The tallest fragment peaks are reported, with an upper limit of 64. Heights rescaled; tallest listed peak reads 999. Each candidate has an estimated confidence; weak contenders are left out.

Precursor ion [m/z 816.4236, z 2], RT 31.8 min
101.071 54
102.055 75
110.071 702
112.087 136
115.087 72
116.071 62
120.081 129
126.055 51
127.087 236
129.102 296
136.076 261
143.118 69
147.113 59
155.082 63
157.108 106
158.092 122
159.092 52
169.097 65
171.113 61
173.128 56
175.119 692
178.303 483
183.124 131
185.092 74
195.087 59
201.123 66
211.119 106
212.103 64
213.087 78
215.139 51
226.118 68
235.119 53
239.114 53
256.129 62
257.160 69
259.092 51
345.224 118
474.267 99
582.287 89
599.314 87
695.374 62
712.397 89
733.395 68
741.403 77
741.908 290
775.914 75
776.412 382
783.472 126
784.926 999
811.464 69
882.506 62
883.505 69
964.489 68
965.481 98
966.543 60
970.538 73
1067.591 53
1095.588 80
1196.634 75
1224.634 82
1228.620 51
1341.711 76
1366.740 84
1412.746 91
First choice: RALEELVAM(ox)EEAVR, probability 0.99
Mods: oxidation on M9; Molecular formula: C68H118N20O24S; Calculated mass: 1630.8349 Da; Error: -1.4 ppm; Bond coverage: 7 of 13; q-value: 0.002; Protein match: Alkaline phosphatase (O3P69_009285, A0AAW0TCH3); Protein's organism: Scylla paramamosain; Precursor neutral mass: 1630.833 Da; Stretches of unproven order: R1-E5, M9-E10, A12-V13
Annotation: 102.055 (Imm-E), 112.087 (Imm-R-NH3), 157.108 (y1-H2O), 158.092 (y1-NH3), 175.119 (y1), 211.119 (b2-NH3), 257.160 (y2-NH3), 345.224 (y3), 474.267 (y4), 582.287 (b5-NH3), 599.314 (b5), 695.374 (b6-NH3), 712.397 (b6), 783.472 (a7), 811.464 (b7), 882.506 (b8), 883.505 (b8 iso1)

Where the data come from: The sample under study is from Scylla paramamosain. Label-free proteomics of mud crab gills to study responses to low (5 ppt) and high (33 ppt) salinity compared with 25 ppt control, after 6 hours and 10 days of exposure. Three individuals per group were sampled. Peptides were generated by digestion with trypsin. Acquired on Orbitrap Fusion Lumos with HCD.